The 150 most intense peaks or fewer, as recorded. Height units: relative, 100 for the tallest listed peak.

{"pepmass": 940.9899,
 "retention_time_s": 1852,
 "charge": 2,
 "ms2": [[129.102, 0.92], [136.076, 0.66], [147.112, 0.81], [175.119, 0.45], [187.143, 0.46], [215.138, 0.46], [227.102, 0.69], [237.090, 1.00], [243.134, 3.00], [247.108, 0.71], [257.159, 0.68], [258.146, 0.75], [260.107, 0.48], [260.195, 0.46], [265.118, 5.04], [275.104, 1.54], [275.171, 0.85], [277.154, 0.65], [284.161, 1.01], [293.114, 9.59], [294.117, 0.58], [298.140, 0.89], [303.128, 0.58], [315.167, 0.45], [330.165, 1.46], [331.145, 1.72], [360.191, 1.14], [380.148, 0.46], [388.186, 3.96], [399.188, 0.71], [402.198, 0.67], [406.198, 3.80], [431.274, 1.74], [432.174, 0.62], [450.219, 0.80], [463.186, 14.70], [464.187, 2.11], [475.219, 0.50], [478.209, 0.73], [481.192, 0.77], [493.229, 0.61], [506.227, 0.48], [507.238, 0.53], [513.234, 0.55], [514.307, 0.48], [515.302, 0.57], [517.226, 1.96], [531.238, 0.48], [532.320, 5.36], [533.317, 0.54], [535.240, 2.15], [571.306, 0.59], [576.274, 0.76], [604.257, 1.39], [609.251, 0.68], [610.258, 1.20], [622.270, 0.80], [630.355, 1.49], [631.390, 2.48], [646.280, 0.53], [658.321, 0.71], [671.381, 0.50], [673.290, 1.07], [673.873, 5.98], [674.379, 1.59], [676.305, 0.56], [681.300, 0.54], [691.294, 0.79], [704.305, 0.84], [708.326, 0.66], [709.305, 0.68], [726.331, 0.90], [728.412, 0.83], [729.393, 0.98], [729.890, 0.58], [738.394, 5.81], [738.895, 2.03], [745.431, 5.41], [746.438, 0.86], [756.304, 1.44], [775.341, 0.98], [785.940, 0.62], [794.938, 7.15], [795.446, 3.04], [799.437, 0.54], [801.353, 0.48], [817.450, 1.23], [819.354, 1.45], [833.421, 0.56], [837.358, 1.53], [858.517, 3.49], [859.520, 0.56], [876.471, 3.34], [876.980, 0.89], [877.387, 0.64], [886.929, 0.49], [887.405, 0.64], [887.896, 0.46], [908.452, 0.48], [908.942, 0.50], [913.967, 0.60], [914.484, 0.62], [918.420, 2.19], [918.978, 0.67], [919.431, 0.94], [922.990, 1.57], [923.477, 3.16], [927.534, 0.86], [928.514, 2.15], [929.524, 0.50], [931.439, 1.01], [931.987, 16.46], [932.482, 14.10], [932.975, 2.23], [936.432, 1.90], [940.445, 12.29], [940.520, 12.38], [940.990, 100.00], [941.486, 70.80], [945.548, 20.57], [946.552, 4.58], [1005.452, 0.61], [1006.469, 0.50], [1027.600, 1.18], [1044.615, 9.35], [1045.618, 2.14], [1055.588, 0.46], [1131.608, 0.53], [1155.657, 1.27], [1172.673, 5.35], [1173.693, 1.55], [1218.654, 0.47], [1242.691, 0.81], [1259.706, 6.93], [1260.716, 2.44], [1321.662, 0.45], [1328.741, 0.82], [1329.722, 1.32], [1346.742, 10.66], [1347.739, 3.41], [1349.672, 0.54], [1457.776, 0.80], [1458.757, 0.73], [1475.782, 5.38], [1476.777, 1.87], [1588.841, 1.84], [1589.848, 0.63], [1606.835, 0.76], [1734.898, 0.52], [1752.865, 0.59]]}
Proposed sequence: EYLESSQVSLNVTRQK (prob. 99%)
Molecular formula: C80H133N23O29
Theoretical neutral mass: 1879.9640 Da
Mass error: +0.7 ppm
Intensity explained: 81%
Bond coverage: 15 of 15
Observed mass: 1879.965 Da
Peaks accounted for: 940.99 (precursor++); 941.49 (precursor++ 13C); 945.55 (y8+); 931.99 (precursor-H2O++); 932.48 (precursor-H2O++ 13C); 1346.74 (y12+); 293.11 (b2+); 1044.62 (y9+); 794.94 (y14++); 1259.71 (y11+); 673.87 (y12++); 738.39 (y13++); 745.43 (y6+); 1475.78 (y13+); 532.32 (y4+); 1172.67 (y10+); 265.12 (a2+); 946.55 (y8+ 13C); 388.19 (b3-H2O+); 406.20 (b3+); 858.52 (y7+); 1347.74 (y12+ 13C); 876.47 (y15++); 795.45 (y14++ 13C); 243.13 (internal-LE); 631.39 (y5+); 1260.72 (y11+ 13C); 918.42 (b8-H2O+); 535.24 (b4+); 928.51 (y8-NH3+); 1045.62 (y9+ 13C); 738.90 (y13++ 13C); 517.23 (b4-H2O+); 936.43 (b8+); 1476.78 (y13+ 13C); 431.27 (y3+); 674.38 (y12++ 13C); 275.10 (b2-H2O+); 837.36 (b7+); 630.36 (y11++); 330.17 (internal-LES); 819.35 (b7-H2O+); 604.26 (b5-H2O+); 1329.72 (y12-NH3+); 1155.66 (y10-NH3+); 1027.60 (y9-NH3+); 729.39 (y13-H2O++); 919.43 (b8-H2O+ 13C); 129.10 (y1-H2O+); 876.98 (y15++ 13C); 927.53 (y8-H2O+); 746.44 (y6+ 13C); 275.17 (y2+); 728.41 (y6-NH3+); 1328.74 (y12-H2O+); 147.11 (y1+); 1242.69 (y11-NH3+); 1457.78 (y13-H2O+); 622.27 (b5+); 691.29 (b6-H2O+); 258.15 (y2-NH3+); 1458.76 (y13-NH3+); 709.31 (b6+); 257.16 (y2-H2O+); 402.20 (internal-SSQV); 136.08 (imm(Y)); 277.15 (internal-YL); 785.94 (y14-H2O++); 432.17 (internal-ESSQ); 493.23 (internal-YLES); 1005.45 (b9-H2O+); 294.12 (b2+ 13C); 729.89 (y13-H2O++ 13C); 303.13 (internal-SSQ); 859.52 (y7+ 13C); 1349.67 (b12+); 929.52 (y8-NH3+ 13C); 514.31 (y4-H2O+); 215.14 (internal-LE-CO); 1321.66 (a12+); 315.17 (internal-SQV)

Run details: Conditions of this sample: run type: standard. Fragmentation by HCD. Sample: chemically synthesised peptides.